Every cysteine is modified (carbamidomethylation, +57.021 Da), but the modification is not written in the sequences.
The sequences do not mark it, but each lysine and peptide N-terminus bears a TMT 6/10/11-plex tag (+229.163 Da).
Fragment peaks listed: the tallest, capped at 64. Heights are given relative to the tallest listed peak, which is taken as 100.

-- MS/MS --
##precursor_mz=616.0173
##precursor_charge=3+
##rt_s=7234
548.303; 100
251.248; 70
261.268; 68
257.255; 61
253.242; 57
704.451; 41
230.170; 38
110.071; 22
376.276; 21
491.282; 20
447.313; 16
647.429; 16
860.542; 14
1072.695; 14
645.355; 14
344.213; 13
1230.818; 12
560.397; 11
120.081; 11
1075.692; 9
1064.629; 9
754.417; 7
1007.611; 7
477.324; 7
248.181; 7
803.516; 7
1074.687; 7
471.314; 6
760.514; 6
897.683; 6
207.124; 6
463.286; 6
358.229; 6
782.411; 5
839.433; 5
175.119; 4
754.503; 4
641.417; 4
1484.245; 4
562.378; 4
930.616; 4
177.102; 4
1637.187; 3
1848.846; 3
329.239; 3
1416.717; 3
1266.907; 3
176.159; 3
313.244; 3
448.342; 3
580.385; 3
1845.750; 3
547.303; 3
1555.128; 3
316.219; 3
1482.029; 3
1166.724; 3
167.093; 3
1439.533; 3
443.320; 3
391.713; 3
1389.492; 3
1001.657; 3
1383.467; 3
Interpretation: NFGPHGFGVGSLAK (99%)
PTMs: only the fixed ones; Precursor mass error: -0.1 ppm; Intensity explained: 47%; Bond coverage: 13 of 13; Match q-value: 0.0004; Protein: Cysteine and glycine-rich protein (MGAL_10B051568, A0A8B6HEV7); Protein's organism: Mytilus galloprovincialis; Stretches of unproven order: none
Assignments: 110.071: H immonium | 120.081: F immonium | 230.170: tag ion | 316.219: a1 | 344.213: b1 | 376.276: y1 | 391.713: b5++ | 447.313: y2 | 463.286: a2 | 491.282: b2 | 548.303: b3 | 560.397: y3 | 645.355: b4 | 647.429: y4 | 704.451: y5 | 754.417: a5 | 782.411: b5 | 803.516: y6 | 839.433: b6 | 860.542: y7 | 1007.611: y8 | 1064.629: y9

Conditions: This one is from Mytilus galloprovincialis. Sample details: run type: fraction series; material: gills; mixed conditions: control, solvent control (acetone) and TDCPP 10 µg/L at 7 and 28 days; extract: high pH reversed-phase peptide fraction; fraction: fraction 8. Digestion: trypsin. MS used: LTQ Orbitrap Elite.